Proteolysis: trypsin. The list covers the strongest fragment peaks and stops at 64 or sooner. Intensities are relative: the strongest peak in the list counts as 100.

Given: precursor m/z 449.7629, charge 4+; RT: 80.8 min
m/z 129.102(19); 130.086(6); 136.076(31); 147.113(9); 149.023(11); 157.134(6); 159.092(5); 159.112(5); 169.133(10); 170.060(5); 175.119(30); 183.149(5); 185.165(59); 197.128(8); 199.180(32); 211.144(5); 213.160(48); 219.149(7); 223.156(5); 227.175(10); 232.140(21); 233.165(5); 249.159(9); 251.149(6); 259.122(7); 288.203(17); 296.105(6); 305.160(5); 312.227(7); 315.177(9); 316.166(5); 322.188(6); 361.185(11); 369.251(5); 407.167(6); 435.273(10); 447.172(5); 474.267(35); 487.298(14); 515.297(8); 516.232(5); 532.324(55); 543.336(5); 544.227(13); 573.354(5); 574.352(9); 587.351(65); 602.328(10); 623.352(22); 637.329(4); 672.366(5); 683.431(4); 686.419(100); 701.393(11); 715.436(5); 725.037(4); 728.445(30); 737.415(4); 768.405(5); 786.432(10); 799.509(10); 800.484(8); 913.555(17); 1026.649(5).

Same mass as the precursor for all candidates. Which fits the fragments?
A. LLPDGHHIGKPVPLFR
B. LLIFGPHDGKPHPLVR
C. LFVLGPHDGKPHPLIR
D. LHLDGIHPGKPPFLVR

A - LLPDGHHIGKPVPLFR. Matched ions (b and y): 8 for A, 2 for B, 2 for C and 6 for D.

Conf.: 99%
What each peak is: y1 (175.119); a2 (199.180); b2 (227.175); y2-NH3 (305.160); y2 (322.188); internal-PDGH (407.167); y3 (435.273); internal-DGHH (447.172); y4-NH3 (515.297); y4 (532.324); internal-PDGHH (544.227); y6 (728.445); y8 (913.555); y9 (1026.649)